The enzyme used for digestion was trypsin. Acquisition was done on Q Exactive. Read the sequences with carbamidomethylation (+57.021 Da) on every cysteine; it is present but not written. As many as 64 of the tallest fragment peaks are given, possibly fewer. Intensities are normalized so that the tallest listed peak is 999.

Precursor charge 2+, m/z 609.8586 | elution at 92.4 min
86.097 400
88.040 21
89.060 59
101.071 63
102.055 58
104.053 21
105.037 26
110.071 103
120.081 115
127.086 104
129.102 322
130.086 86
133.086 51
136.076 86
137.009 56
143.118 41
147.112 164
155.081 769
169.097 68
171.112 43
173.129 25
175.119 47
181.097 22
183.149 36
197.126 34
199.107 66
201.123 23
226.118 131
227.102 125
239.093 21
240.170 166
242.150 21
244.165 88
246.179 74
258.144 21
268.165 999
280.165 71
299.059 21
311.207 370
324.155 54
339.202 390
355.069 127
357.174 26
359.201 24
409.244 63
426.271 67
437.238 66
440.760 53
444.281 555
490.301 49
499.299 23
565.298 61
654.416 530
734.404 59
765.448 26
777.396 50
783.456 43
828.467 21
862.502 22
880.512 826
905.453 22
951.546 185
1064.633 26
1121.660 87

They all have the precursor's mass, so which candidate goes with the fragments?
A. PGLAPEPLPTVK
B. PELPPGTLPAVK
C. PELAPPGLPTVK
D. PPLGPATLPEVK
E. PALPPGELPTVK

A

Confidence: very high, 99%
Interpreted peaks: immonium L/I = 86.097 | immonium E = 102.055 | a2 = 127.086 | y1-H2O = 129.102 | y1-NH3 = 130.086 | GL-CO internal = 143.118 | y1 = 147.112 | b2 = 155.081 | AP internal = 169.097 | GL internal = 171.112 | TV-CO internal = 173.129 | PT-H2O internal = 181.097 | PT internal = 199.107 | TV internal = 201.123 | PE internal = 227.102 | a3 = 240.170 | GLA internal = 242.150 | y2 = 246.179 | b3 = 268.165 | a4 = 311.207 | PEP internal = 324.155 | b4 = 339.202 | PLPT internal = 409.244 | y4-H2O = 426.271 | PEPL internal = 437.238 | y8^2+ = 440.760 | y4 = 444.281 | b6 = 565.298 | y6 = 654.416 | y7-H2O = 765.448 | y7 = 783.456 | y8-H2O = 862.502 | y8 = 880.512 | y9 = 951.546 | y10 = 1064.633 | y11 = 1121.660